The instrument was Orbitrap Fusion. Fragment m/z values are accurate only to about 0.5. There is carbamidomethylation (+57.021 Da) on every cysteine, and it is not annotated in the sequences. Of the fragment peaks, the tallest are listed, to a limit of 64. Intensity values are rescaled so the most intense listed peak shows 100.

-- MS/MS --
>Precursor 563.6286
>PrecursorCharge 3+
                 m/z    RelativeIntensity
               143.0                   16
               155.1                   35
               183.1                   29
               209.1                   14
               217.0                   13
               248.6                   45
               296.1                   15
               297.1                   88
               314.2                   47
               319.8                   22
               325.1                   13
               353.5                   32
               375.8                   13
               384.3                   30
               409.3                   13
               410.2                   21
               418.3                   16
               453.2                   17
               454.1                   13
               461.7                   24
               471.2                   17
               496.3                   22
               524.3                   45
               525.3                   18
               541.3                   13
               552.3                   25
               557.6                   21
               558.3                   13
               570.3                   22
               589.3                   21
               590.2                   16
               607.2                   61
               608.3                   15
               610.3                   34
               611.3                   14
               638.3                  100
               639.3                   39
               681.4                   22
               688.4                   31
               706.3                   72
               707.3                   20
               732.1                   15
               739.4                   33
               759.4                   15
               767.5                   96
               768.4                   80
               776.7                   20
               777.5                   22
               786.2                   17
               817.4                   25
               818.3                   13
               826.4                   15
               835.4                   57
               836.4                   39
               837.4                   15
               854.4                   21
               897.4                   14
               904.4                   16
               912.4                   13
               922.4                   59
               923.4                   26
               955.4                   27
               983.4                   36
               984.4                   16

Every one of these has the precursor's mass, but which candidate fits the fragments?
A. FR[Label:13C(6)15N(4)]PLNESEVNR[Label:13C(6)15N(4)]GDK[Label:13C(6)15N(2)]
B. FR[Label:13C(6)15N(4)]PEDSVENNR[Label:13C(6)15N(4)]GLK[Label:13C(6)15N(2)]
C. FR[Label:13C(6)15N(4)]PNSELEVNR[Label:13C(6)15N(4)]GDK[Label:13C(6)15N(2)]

A. Count of matched b and y ions: 19 for A, 5 for B and 14 for C.

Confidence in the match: 99%
Peak labels:
ion	m/z
y1+	155.1
b2-H2O+	296.1
b2-NH3+	297.1
b2+	314.2
b5++	319.8
b6++	384.3
y7++	418.3
y8++	461.7
b4+	524.3
b4+ isotope	525.3
precursor-H2O+++	557.6
y5-H2O+	589.3
y5+	607.2
y5+ isotope	608.3
b5+	638.3
b5+ isotope	639.3
y12++	688.4
y6+	706.3
y6+ isotope	707.3
b6+	767.5
y7-H2O+	817.4
y7-H2O+ isotope	818.3
y7+	835.4
y7+ isotope	836.4
b7+	854.4
y8+	922.4
y8+ isotope	923.4
b8+	983.4
b8+ isotope	984.4